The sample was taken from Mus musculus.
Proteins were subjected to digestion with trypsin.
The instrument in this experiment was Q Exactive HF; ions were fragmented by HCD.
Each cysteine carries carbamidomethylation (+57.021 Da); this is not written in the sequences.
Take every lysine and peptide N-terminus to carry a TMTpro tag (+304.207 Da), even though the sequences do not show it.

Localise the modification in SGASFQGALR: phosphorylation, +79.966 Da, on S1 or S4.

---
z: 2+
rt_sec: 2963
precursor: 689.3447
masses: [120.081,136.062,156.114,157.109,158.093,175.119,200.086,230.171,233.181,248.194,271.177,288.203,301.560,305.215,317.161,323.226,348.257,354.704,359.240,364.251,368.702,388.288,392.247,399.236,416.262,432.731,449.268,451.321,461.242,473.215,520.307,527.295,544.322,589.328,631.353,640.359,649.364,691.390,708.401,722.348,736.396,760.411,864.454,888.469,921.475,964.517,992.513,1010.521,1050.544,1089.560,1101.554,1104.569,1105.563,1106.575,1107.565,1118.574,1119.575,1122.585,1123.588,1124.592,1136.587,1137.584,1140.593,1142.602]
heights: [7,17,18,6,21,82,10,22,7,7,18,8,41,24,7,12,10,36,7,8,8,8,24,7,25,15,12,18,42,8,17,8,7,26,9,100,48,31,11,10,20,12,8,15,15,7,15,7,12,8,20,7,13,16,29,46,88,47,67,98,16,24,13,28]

S4 is the site: SGAS(ph)FQGALR. b1 at 392.247, b2 at 449.268 and b3 at 520.307 can be matched with the modification on S4, but not with it on S1.

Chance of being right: 0.99
Peak annotations:
* 120.081 = Imm-F
* 157.109 = y1-18
* 158.093 = y1-17
* 175.119 = y1
* 271.177 = y2-17
* 288.203 = y2
* 305.215 = intact tag
* 359.240 = y3
* 364.251 = a1
* 392.247 = b1
* 399.236 = y4-17
* 416.262 = y4
* 449.268 = b2
* 520.307 = b3
* 527.295 = y5-17
* 544.322 = y5
* 589.328 = b4-98
* 640.359 = prec-98(2+)
* 691.390 = y6
* 736.396 = b5-98
* 760.411 = y7-98
* 864.454 = b6-98
* 888.469 = y9-98
* 921.475 = b7-98
* 992.513 = b8-98